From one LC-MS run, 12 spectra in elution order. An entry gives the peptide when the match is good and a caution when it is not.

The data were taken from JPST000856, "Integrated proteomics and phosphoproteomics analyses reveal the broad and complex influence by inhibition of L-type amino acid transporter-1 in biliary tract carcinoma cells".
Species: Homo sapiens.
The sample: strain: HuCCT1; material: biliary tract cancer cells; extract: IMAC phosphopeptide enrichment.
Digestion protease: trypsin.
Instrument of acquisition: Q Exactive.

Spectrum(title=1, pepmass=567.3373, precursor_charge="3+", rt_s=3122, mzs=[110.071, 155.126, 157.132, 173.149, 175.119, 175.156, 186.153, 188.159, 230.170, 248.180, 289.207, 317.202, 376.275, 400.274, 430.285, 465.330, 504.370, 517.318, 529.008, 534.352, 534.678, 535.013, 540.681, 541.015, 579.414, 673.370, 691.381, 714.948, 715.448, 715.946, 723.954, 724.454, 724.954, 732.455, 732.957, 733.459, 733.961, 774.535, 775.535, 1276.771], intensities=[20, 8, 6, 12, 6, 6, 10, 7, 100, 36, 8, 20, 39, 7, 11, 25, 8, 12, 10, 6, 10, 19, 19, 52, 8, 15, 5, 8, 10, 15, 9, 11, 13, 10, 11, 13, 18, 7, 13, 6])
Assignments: 376.28 y1; 465.33 y4++; 317.20 b1; 430.29 b2; 517.32 b3; 673.37 b5-H3PO4; 289.21 a1; 534.68 precursor-H3PO4+++; 230.17 cleaved tag; 535.01 precursor-H3PO4+++ iso1
Sequence: [TMT6plex]-SLSSS[Phospho]PVK[TMT6plex]K[TMT6plex]
Estimated probability: 75%
Lower-ranked matches: [TMT6plex]-SLSS[Phospho]SPVK[TMT6plex]K[TMT6plex] (confidence 20%)
The peaks do not settle the modification site.
Protein match: Cdc42 effector protein 4 (CDC42EP4, Q9H3Q1); Taxon: Homo sapiens

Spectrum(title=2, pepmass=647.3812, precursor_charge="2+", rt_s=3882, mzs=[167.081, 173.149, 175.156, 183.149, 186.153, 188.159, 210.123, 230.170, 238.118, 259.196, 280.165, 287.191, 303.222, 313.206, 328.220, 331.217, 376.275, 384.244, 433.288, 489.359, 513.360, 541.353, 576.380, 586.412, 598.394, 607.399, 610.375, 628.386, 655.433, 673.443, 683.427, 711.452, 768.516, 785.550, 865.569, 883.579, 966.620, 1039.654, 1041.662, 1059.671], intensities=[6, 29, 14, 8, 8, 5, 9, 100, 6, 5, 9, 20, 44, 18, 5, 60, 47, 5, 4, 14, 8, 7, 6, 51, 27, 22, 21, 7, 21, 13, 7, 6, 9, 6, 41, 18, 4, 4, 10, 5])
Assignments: 376.28 y1; 489.36 y2; 586.41 y3; 331.22 b1; 541.35 b3; 655.43 y4-H3PO4; 328.22 y4-H3PO4++; 768.52 y5-H3PO4; 865.57 y6-H3PO4; 433.29 y6-H3PO4++; 610.38 b4-H3PO4; 303.22 a1; 513.36 a3; 598.39 precursor-H3PO4++; 230.17 cleaved tag
Sequence: [TMT6plex]-TPIS[Phospho]PLK[TMT6plex]
Estimated probability: 95%
Error: -2.5 ppm; Residues the ladder does not order: P2-I3

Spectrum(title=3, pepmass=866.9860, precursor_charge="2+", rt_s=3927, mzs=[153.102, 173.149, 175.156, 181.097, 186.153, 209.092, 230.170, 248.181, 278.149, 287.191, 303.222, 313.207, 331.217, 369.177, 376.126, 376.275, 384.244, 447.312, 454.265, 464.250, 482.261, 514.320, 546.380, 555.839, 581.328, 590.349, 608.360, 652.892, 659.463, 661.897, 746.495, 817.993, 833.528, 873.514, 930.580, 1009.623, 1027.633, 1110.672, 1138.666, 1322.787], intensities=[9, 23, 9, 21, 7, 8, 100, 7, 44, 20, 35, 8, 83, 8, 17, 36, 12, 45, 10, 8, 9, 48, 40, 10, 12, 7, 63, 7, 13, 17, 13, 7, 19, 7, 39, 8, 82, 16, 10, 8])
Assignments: 376.28 y1; 447.31 y2; 546.38 y3; 659.46 y4; 746.50 y5; 833.53 y6; 930.58 y7; 1027.63 y8; 514.32 y8++; 331.22 b1; 1009.62 y8-H2O; 1110.67 y9-H3PO4; 555.84 y9-H3PO4++; 652.89 y11-H3PO4++; 608.36 b4-H3PO4; 303.22 a1; 817.99 precursor-H3PO4++; 369.18 int PPSS; 376.13 int PPT[Phospho]; 482.26 int PPSSI; 581.33 int PPSSIV; 230.17 cleaved tag
Sequence: [TMT6plex]-TPPT[Phospho]PPSSIVAK[TMT6plex]
Estimated probability: 98%
Error: -0.2 ppm; Protein match: PHD finger protein 12 (PHF12, Q96QT6); Taxon: Homo sapiens; Residues the ladder does not order: P2-T4

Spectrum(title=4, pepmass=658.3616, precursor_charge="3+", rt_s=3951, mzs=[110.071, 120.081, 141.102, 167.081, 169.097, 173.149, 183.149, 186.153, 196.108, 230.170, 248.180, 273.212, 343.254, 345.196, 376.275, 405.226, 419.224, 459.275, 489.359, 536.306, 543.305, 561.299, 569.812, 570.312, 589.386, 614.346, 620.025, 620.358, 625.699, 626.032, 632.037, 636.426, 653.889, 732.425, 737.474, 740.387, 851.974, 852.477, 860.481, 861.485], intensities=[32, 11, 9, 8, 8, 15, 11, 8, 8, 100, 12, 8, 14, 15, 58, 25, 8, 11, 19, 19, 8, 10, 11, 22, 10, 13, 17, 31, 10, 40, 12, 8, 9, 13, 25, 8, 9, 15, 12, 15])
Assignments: 376.28 y1; 489.36 y2; 636.43 y3; 737.47 y4; 345.20 b1; 570.31 b3-H3PO4; 569.81 b8-H3PO4++; 625.70 precursor-H3PO4+++; 120.08 Imm-F; 230.17 cleaved tag
Sequence: [TMT6plex]-DRS[Phospho]PSRLDTFLK[TMT6plex]
Estimated probability: 85%
Lower-ranked matches: [TMT6plex]-DRSPS[Phospho]RLDTFLK[TMT6plex] (confidence 15%)
The peaks do not settle the modification site.
Error: +4.1 ppm; Protein match: Centrosomal protein of 135 kDa (CEP135, Q66GS9); Taxon: Homo sapiens; Residues the ladder does not order: R2-D8

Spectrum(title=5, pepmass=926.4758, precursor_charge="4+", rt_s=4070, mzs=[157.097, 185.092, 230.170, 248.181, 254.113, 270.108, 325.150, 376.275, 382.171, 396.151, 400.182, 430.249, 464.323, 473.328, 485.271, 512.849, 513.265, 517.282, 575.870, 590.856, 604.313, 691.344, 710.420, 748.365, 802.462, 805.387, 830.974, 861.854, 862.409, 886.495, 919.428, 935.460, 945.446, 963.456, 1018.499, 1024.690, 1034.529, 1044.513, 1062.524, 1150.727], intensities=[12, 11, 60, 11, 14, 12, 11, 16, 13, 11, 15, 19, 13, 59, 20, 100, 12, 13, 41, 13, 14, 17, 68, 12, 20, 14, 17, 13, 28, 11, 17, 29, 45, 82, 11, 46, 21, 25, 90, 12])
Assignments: 376.28 y1; 473.33 y2; 464.32 y4++; 1024.69 y5; 512.85 y5++; 430.25 b2; 517.28 b3; 604.31 b4; 691.34 b5; 748.37 b6; 805.39 b7; 862.41 b8; 963.46 b9; 1062.52 b10; 1150.73 y7-H3PO4; 575.87 y7-H3PO4++; 710.42 y10-H3PO4++; 802.46 y12-H3PO4++; 830.97 y13-H3PO4++; 945.45 b9-H2O; 1044.51 b10-H2O; 935.46 a9; 1034.53 a10; 157.10 int PS-CO; 185.09 int PS; 270.11 int PGD; 400.18 int PSSAG; 513.27 int PSSAGI; 230.17 cleaved tag
Sequence: [TMT6plex]-AESSSGGGTVPSSAGILEQGPSPGDGS[Phospho]PPK[TMT6plex]PK[TMT6plex]
Estimated probability: 99%
Error: -0.5 ppm; Protein match: Rho GTPase-activating protein 17 (ARHGAP17, Q68EM7); Taxon: Homo sapiens; Residues the ladder does not order: A1-E2, P11-S27, P29-K30

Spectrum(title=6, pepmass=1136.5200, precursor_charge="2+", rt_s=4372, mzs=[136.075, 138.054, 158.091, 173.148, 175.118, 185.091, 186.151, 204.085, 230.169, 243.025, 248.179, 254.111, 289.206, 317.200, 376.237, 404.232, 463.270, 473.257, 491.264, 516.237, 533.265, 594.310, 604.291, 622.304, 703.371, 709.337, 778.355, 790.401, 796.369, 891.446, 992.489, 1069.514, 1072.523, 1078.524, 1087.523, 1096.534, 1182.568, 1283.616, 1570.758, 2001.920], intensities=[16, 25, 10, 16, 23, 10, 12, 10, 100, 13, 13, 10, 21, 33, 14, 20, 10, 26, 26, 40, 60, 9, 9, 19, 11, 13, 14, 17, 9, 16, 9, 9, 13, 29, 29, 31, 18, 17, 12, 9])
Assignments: 175.12 y1; 533.27 y5; 703.37 y7; 790.40 y8; 891.45 y9; 1182.57 y12; 317.20 b1; 404.23 b2; 491.26 b3; 622.30 b4; 709.34 b5; 796.37 b6; 158.09 y1-NH3; 516.24 y5-NH3; 473.26 b3-H2O; 604.29 b4-H2O; 778.36 b6-H2O; 992.49 b8-H3PO4; 1283.62 b11-H3PO4; 289.21 a1; 376.24 a2; 463.27 a3; 594.31 a4; 1087.52 precursor-H3PO4++; 185.09 int PS; 136.08 Imm-Y; 230.17 cleaved tag
Sequence: [TMT6plex]-SSSMSSLT[Phospho]GAYTSGIPSSSR
Estimated probability: 65%
Lower-ranked matches: [TMT6plex]-SSSMSS[Phospho]LTGAYTSGIPSSSR (confidence 35%)
The peaks do not settle the modification site.
Protein match: Nuclear envelope pore membrane protein POM 121C (POM121C, A8CG34); Taxon: Homo sapiens

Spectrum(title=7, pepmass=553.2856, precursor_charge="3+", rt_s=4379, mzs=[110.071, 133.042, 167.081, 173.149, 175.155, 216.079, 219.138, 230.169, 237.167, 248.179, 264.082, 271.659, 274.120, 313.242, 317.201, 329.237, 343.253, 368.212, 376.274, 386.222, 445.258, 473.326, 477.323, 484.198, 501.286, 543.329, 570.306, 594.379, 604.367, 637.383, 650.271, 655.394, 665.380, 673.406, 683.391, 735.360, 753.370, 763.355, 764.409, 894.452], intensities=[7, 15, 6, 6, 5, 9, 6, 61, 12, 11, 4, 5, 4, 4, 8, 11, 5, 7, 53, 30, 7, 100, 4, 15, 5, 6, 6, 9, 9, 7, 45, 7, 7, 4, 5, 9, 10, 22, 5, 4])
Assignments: 376.27 y1; 473.33 y2; 237.17 y2++; 604.37 y3; 317.20 b1; 484.20 b2; 894.45 b6; 386.22 b2-H3PO4; 570.31 b4-H3PO4; 650.27 b4-H2O; 683.39 b5-H3PO4; 763.36 b5-H2O; 274.12 int IC[Carbamidomethyl]; 133.04 Imm-C(cam); 230.17 cleaved tag
Sequence: [TMT6plex]-SS[Phospho]PSIIC[Carbamidomethyl]MPK[TMT6plex]
Estimated probability: 98%
Error: -2.2 ppm; Protein match: CCR4-NOT transcription complex subunit 2 (CNOT2, Q9NZN8); Taxon: Homo sapiens; Residues the ladder does not order: P3-I6

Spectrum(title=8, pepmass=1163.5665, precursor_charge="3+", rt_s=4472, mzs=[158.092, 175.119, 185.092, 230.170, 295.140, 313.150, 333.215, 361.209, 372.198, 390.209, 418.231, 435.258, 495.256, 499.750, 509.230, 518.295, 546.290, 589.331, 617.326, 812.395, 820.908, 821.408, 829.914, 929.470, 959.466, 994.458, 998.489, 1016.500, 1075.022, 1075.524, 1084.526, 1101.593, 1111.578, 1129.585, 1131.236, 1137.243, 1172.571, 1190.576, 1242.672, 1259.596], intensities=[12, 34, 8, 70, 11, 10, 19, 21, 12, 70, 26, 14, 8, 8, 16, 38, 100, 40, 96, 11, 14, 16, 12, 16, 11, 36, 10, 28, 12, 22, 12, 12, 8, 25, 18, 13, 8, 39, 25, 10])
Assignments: 175.12 y1; 390.21 y3; 994.46 y9; 1190.58 y11; 361.21 b1; 418.23 b2; 546.29 b3; 617.33 b4; 929.47 b7; 1016.50 b8; 1129.59 b9; 1242.67 b10; 158.09 y1-NH3; 372.20 y3-H2O; 1075.52 y10-H2O; 1172.57 y11-H2O; 1259.60 y12-H3PO4; 820.91 y15-H3PO4++; 1075.02 y20-H3PO4++; 998.49 b8-H2O; 1111.58 b9-H2O; 333.22 a1; 518.30 a3; 589.33 a4; 1101.59 a9; 185.09 int PS; 295.14 int PSQ-H2O; 313.15 int PSQ; 230.17 cleaved tag; 821.41 y15-H3PO4++ iso1
Sequence: [TMT6plex]-MGQAPSQSLLPPAQDQPRS[Phospho]PVPSAFSDQSR
Estimated probability: 90%
Error: +0.5 ppm; Protein match: Serine/arginine repetitive matrix protein 2 (SRRM2, Q9UQ35); Taxon: Homo sapiens; Residues the ladder does not order: P5-Q7, P11-S19, P20-V21, P22-D27, Q28-S29

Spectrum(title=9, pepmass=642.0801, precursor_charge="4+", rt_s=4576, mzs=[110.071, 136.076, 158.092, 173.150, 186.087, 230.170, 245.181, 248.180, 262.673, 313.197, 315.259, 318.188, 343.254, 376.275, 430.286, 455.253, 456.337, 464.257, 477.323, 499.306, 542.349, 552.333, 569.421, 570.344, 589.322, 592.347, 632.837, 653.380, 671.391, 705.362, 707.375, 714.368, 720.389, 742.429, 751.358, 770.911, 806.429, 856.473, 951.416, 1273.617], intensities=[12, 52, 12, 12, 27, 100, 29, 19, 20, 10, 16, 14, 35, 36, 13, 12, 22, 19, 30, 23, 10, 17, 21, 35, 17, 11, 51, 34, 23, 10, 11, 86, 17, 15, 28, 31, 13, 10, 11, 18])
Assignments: 376.28 y1; 477.32 y2; 592.35 y3; 707.38 y4; 589.32 y8++; 632.84 y9++; 714.37 y10++; 770.91 y11++; 806.43 y12++; 343.25 b1; 430.29 b2; 705.36 y10-H2O++; 499.31 b3-H3PO4; 570.34 b4-H3PO4; 671.39 b5-H3PO4; 751.36 b5-H2O; 742.43 b6-H3PO4; 856.47 b7-H3PO4; 315.26 a1; 158.09 int AN-CO; 186.09 int AN; 136.08 Imm-Y; 230.17 cleaved tag
Sequence: [TMT6plex]-LSS[Phospho]ATANALYSSNLRDDTK[TMT6plex]
Estimated probability: 90%
Error: +0.9 ppm; Protein match: Protein FAM83H (FAM83H, Q6ZRV2); Taxon: Homo sapiens; Residues the ladder does not order: S3-N7, S12-R15

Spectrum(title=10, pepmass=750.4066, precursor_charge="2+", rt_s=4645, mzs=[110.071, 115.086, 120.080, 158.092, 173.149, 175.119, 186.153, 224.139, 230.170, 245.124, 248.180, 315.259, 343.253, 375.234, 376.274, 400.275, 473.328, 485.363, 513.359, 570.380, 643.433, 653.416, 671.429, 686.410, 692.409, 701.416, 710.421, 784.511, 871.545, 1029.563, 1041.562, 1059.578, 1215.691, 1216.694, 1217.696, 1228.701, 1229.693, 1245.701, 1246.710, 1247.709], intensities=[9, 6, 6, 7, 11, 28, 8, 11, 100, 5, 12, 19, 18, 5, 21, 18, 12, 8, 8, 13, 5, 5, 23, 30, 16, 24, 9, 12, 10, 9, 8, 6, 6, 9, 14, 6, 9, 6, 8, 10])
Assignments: 175.12 y1; 375.23 y3; 343.25 b1; 400.28 b2; 513.36 b3; 570.38 b4; 671.43 b5; 784.51 b6; 871.55 b7; 158.09 y1-NH3; 245.12 y2-NH3; 1059.58 y11-H3PO4; 653.42 b5-H2O; 315.26 a1; 485.36 a3; 643.43 a5; 701.42 precursor-H3PO4++; 230.17 cleaved tag
Sequence: [TMT6plex]-LGLGTLSSS[Phospho]LSR
Estimated probability: 55%
Lower-ranked matches: [TMT6plex]-LGLGTLSS[Phospho]SLSR (confidence 35%); [TMT6plex]-LGLGTLS[Phospho]SSLSR (confidence 10%)
The peaks do not settle the modification site.
Protein match: Myotubularin-related protein 5 (SBF1, O95248); Taxon: Homo sapiens

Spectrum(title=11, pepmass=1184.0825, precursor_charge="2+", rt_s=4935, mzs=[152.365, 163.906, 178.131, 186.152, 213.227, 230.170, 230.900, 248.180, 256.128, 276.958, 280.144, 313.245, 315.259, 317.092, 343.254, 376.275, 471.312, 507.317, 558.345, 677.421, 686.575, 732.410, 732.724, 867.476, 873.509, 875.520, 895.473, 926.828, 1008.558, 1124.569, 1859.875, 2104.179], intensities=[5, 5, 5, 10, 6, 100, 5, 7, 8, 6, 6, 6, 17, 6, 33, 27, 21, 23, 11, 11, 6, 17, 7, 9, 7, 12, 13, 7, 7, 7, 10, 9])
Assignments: 376.28 y1; 507.32 y2; 677.42 y4; 875.52 y6; 343.25 b1; 471.31 b2; 558.35 b3; 732.41 b5; 895.47 b6; 1008.56 b7; 315.26 a1; 867.48 a6; 256.13 int PTG; 230.17 cleaved tag
Sequence: [TMT6plex]-LQSSSYLDDSS[Phospho]PTGLMK[TMT6plex]
Estimated probability: 70%
Lower-ranked matches: [TMT6plex]-LQSSSYLDDS[Phospho]SPTGLMK[TMT6plex] (confidence 25%)
The peaks do not settle the modification site.
Protein match: Basic helix-loop-helix ARNT-like protein 2 (BMAL2, Q8WYA1); Taxon: Homo sapiens

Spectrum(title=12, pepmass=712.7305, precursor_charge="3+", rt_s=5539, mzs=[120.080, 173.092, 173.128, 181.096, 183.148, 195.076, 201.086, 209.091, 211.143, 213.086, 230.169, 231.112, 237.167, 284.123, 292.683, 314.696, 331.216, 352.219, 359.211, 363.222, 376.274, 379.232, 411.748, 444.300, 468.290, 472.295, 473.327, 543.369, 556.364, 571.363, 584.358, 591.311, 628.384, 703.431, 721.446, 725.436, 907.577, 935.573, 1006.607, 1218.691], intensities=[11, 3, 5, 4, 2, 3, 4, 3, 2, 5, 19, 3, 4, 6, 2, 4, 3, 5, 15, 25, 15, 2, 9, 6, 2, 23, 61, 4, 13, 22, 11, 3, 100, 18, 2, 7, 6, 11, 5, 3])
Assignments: 376.27 y1; 473.33 y2; 237.17 y2++; 359.21 b1; 472.30 b2; 571.36 b3; 628.38 b4; 725.44 b5; 935.57 b7; 1006.61 b8; 556.36 y3-H3PO4; 703.43 y4-H3PO4; 352.22 y4-H3PO4++; 1218.69 b10-H2O; 331.22 a1; 444.30 a2; 543.37 a3; 907.58 a7; 173.09 int AE-CO; 183.15 int PL-CO; 201.09 int AE; 211.14 int PL; 379.23 int PPLA; 120.08 Imm-F; 230.17 cleaved tag
Sequence: [TMT6plex]-ELVGPPLAETVFT[Phospho]PK[TMT6plex]
Estimated probability: 99%
Error: +0.5 ppm; Protein match: E3 SUMO-protein ligase RanBP2 (RANBP2, P49792); Taxon: Homo sapiens; Residues the ladder does not order: P6-L7, E9-T13